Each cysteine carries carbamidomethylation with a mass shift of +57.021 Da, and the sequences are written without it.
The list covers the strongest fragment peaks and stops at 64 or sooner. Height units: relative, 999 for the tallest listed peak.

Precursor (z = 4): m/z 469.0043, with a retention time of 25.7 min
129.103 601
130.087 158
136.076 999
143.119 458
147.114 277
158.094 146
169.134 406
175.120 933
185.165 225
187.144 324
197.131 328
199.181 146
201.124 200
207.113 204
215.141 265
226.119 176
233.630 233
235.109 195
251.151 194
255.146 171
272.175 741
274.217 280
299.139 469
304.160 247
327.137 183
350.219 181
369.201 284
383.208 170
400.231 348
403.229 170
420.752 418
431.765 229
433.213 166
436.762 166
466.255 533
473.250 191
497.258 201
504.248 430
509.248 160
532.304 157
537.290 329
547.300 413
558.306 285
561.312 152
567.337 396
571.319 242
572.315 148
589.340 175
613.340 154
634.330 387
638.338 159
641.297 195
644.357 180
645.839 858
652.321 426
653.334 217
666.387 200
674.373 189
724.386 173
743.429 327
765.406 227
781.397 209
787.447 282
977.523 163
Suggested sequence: VLHM[+15.9949]VGDKPVFSFQPR 0.99
Theoretical neutral mass: 1871.9716 Da
Mass error: +8.8 ppm
Bonds covered: 10 of 15
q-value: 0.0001
Precursor neutral mass: 1871.988 Da
Peak labels: 175.120 (y1), 272.175 (y2), 547.300 (y4), 634.330 (y5), 400.231 (y3), 185.165 (a2), 653.334 (b6), 781.397 (y6), 497.258 (b4), 350.219 (b3), 255.146 (y2-NH3), 383.208 (y3-NH3), 977.523 (y8), 158.094 (y1-NH3)

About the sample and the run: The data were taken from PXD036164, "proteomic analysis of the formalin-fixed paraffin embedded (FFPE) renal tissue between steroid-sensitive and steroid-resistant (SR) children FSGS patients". The specimen is from Homo sapiens. Recorded for this sample: material: kidney biopsy, formalin-fixed paraffin-embedded; clinical group: focal segmental glomerulosclerosis (children). The protein sample was treated with trypsin for digestion. Fragmentation by HCD; spectra measured on Q Exactive HF.